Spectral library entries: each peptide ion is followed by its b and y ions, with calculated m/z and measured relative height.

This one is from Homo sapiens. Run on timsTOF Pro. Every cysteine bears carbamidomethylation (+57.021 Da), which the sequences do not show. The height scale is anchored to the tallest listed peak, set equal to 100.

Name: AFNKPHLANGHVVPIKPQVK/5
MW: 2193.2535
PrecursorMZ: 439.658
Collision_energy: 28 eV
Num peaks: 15
219.113 86 b2+
246.181 34 y2+
374.240 45 y3+
405.266 38 y7++
440.245 38 b8++
471.293 63 y4+
497.267 100 b9++
594.307 41 b11++
599.388 49 y5+
643.841 50 b12++
695.362 28 b6+
712.472 39 y6+
798.444 33 b15++
809.524 73 y7+
908.593 9 y8+

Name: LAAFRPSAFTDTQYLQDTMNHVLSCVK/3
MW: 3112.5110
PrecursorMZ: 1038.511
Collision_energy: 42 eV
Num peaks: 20
246.181 80 y2+
478.753 43 y8++
493.244 69 y4+
559.335 72 b5+
589.304 92 b11++
606.328 15 y5+
639.828 14 b12++
652.310 39 y11++
703.857 53 b13++
705.396 31 y6+
716.340 54 y12++
772.882 31 y13++
842.455 43 y7+
854.413 70 y14++
956.498 18 y8+
963.473 28 b17++
1013.997 42 b18++
1205.068 14 b21++
1303.613 30 y11+
1682.854 100 b15+

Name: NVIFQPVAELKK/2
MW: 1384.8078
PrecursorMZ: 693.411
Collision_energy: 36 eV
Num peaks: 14
214.119 46 b2+
275.208 32 y2+
327.203 100 b3+
388.292 38 y3+
474.271 31 b4+
517.334 19 y4+
588.372 51 y5+
602.330 25 b5+
687.440 13 y6+
699.382 16 b6+
784.493 95 y7+
912.551 31 y8+
1059.620 55 y9+
1172.704 43 y10+

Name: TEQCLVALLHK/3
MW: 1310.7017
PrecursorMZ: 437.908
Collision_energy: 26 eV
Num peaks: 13
284.172 36 y2+
359.156 49 b3+
397.256 45 y3+
477.284 22 y8++
510.340 47 y4+
519.187 7 b4+
541.313 33 y9++
581.377 100 y5+
632.271 20 b5+
680.445 41 y6+
731.339 14 b6+
793.529 7 y7+
953.560 28 y8+

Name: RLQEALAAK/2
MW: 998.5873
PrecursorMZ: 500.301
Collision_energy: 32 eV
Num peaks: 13
218.150 65 y2+
270.192 38 b2+
289.187 44 y3+
398.251 30 b3+
402.271 43 y4+
473.308 27 y5+
527.294 100 b4+
598.331 90 b5+
602.351 24 y6+
711.415 83 b6+
782.452 61 b7+
843.493 11 y8+
853.489 32 b8+

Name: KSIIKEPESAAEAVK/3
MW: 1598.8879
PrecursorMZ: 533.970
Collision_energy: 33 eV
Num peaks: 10
442.302 12 b4+
446.261 63 y4+
517.298 100 y5+
579.804 55 y11++
588.335 20 y6+
675.367 31 y7+
699.440 46 b6+
804.410 39 y8+
901.463 38 y9+
1030.505 77 y10+

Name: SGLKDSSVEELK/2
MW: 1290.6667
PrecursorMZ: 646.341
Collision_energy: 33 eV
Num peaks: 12
260.197 82 y2+
501.267 86 b5+
518.282 18 y4+
588.299 88 b6+
617.350 100 y5+
675.331 42 b7+
774.399 23 b8+
903.442 46 b9+
906.441 100 y8+
1032.484 39 b10+
1034.536 72 y9+
1145.568 19 b11+

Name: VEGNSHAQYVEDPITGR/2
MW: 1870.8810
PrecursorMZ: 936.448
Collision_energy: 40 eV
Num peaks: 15
333.188 19 y3+
446.272 21 y4+
543.325 100 y5+
624.274 42 b6+
658.352 50 y6+
695.311 7 b7+
787.394 29 y7+
823.369 35 b8+
886.463 42 y8+
986.433 15 b9+
1049.526 20 y9+
1177.585 7 y10+
1248.622 15 y11+
1329.571 32 b12+
1539.707 50 b14+

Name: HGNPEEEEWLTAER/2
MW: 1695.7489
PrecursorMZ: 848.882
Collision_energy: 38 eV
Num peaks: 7
309.131 100 b3+
535.226 50 b5+
664.269 25 b6+
775.410 57 y6+
793.311 58 b7+
1388.633 50 y11+
1393.602 67 b12+